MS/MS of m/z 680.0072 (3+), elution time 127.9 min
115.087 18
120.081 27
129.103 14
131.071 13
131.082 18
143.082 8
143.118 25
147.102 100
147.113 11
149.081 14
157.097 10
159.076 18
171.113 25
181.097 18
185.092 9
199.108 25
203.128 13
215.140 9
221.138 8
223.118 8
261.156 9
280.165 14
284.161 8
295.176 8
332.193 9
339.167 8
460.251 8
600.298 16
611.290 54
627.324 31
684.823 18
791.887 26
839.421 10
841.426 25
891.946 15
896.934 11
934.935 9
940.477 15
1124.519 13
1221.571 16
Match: ASPTVTLFPPSSEELQANK with a sodium ion in place of a proton (+21.982 Da); the site is not settled
Assignment confidence: 90%
Precursor neutral mass: 2037.000 Da
Peak identities: imm F 120.081, y1-H2O 129.103, y2²⁺ 131.082, y1 147.113, internal SP-CO 157.097, b2 159.076, internal PT-CO 171.113, internal PT-H2O 181.097, internal SP 185.092, internal PT 199.108, internal TL 215.140, y2 261.156, y3 332.193, b4-H2O 339.167, y4 460.251, y11²⁺ 611.290, y12²⁺ 684.823, y14²⁺ 791.887, y15²⁺ 841.426, y16²⁺ 891.946, y17²⁺ 940.477, y10 1124.519, y11 1221.571

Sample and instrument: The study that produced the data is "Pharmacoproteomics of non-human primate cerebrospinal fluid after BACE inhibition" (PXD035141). organism=Macaca mulatta. Experimental condition: material: cerebrospinal fluid. Protease used: trypsin. Precursors were fragmented using HCD; instrument: Q Exactive.